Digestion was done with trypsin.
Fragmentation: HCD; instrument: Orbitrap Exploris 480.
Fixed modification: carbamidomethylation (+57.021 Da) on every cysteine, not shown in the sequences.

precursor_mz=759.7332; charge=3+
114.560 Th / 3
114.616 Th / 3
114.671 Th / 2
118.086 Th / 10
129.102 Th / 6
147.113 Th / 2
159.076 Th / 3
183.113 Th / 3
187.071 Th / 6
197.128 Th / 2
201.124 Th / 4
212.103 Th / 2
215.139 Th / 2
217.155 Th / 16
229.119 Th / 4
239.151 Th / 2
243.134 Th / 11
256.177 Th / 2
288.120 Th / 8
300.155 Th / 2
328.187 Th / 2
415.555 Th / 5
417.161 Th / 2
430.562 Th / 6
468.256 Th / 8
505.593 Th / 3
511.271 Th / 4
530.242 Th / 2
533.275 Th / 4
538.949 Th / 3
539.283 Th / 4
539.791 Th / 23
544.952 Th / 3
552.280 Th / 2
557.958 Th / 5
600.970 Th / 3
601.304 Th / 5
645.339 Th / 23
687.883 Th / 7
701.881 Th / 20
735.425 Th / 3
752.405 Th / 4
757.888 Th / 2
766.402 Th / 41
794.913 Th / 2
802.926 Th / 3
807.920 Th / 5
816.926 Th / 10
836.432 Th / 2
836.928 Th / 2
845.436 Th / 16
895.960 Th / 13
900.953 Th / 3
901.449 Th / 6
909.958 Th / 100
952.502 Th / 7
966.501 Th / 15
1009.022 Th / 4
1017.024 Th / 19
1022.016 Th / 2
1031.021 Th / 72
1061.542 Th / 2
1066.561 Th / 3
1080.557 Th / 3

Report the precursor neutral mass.
2276.178 Da; that is (m/z − 1.00728) times 3.

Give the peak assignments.
118.086 y1, 159.076 int. TG, 187.071 int. EG, 201.124 int. EV-CO, 212.103 int. NP, 215.139 int. LE-CO, 217.155 y2, 229.119 int. EV, 239.151 b2-NH3, 243.134 int. LE, 256.177 b2, 288.120 int. ETG, 300.155 int. GEI, 328.187 y3-H2O, 417.161 int. ETGE, 539.791 b10++, 645.339 y6, 701.881 b13++, 735.425 b6, 757.888 b14-NH3++, 766.402 b14++, 807.920 b15-H2O++, 816.926 b15++, 836.432 b16-H2O++, 836.928 b16-NH3++, 845.436 b16++, 900.953 b17-H2O++, 901.449 b17-NH3++, 909.958 b17++, 966.501 b18++, 1022.016 b19-H2O++, 1031.021 b19++, 1061.542 b10-NH3, 1080.557 b20++

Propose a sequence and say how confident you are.
VRPRPEGATNPNLETGEIEVV
ID confidence: 0.99

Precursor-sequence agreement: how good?
The theoretical value, m/z 759.7326, yields a relative error of +0.7 ppm.

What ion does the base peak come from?
Identity of m/z 909.958: b17++ - the first 17 residues (VRPRPEGATNPNLETGE), charge 2+.

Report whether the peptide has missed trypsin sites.
Zero.